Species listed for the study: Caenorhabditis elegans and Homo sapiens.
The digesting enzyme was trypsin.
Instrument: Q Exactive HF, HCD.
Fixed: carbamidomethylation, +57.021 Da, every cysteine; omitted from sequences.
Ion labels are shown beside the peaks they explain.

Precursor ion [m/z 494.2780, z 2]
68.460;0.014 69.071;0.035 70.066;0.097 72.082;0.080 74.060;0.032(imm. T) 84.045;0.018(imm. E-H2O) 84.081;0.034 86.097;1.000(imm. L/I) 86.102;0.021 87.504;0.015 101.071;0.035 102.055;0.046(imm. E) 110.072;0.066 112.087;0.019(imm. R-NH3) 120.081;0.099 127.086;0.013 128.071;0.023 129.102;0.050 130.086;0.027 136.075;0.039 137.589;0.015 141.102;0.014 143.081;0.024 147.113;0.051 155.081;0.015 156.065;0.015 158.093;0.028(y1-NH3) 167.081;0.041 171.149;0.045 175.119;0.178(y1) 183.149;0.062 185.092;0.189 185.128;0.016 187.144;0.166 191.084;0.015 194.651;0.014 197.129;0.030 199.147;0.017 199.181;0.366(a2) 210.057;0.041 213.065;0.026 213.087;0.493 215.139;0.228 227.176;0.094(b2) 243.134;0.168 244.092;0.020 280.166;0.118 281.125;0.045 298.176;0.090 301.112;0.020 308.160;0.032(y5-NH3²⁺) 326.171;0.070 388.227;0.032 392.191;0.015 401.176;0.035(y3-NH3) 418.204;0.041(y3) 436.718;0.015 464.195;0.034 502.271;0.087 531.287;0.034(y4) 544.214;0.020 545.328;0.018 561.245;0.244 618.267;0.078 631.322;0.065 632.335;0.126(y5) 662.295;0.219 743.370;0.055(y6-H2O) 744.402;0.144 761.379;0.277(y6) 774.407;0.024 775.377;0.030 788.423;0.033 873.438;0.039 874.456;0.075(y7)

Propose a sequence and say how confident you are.
IIETINER
Match confidence: 99%
Could also be: nothing close
Probably co-isolated: IELENAAAR (2+, m/z 493.77): 243.134 (b2) | 388.227 (y4) | 502.271 (y5) | 744.402 (y7) | 873.438 (y8)